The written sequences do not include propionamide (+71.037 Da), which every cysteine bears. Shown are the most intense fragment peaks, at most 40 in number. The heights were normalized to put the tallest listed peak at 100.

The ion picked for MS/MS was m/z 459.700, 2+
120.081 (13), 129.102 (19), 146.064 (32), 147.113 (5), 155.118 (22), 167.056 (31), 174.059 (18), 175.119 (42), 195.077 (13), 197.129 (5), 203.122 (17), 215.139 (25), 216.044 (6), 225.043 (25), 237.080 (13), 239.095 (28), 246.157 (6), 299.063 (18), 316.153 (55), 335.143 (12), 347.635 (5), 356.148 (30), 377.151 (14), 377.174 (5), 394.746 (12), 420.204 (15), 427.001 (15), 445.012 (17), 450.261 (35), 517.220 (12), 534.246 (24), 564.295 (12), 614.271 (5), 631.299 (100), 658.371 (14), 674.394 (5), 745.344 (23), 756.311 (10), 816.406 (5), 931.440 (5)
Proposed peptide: [+42.0106]-MNPNCAR
Posterior probability: 0.99
Monoisotopic mass: 917.3848 Da | Protein match: LIM and SH3 domain protein 1 (LASP1, Q14847) | Location: 1-7 | Precursor neutral mass: 917.385 Da | Order taken from the database: none
Explained peaks:
120.081 13 ?
129.102 19 ?
146.064 32 a1
147.113 5 ?
155.118 22 ?
167.056 31 ?
174.059 18 b1
175.119 42 y1
195.077 13 ?
197.129 5 ?
203.122 17 ?
215.139 25 ?
216.044 6 ?
225.043 25 ?
237.080 13 ?
239.095 28 ?
246.157 6 y2
299.063 18 ?
316.153 55 y5++
335.143 12 ?
347.635 5 ?
356.148 30 ?
377.151 14 ?
377.174 5 ?
394.746 12 ?
420.204 15 y3
427.001 15 ?
445.012 17 ?
450.261 35 ?
517.220 12 y4-NH3
534.246 24 y4
564.295 12 ?
614.271 5 y5-NH3
631.299 100 y5
658.371 14 ?
674.394 5 ?
745.344 23 y6
756.311 10 ?
816.406 5 ?
931.440 5 ?

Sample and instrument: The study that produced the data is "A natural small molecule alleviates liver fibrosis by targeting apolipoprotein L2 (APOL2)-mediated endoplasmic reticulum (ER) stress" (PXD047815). Source species: Homo sapiens. The study examines the role of APOL2 in liver fibrosis and how a natural small molecule acting on APOL2-mediated ER stress relieves fibrosis. Immunoprecipitation-mass spectrometry with an anti-APOL2 antibody, against an IgG control, was used to find APOL2 interaction partners in TGF-β1-stimulated LX-2 hepatic stellate cells. Sample conditions: strain: LX-2; material: cell lysate; treatment: TGF-β1. Digestion of the proteins employed trypsin. Data were collected with HCD fragmentation on Q Exactive.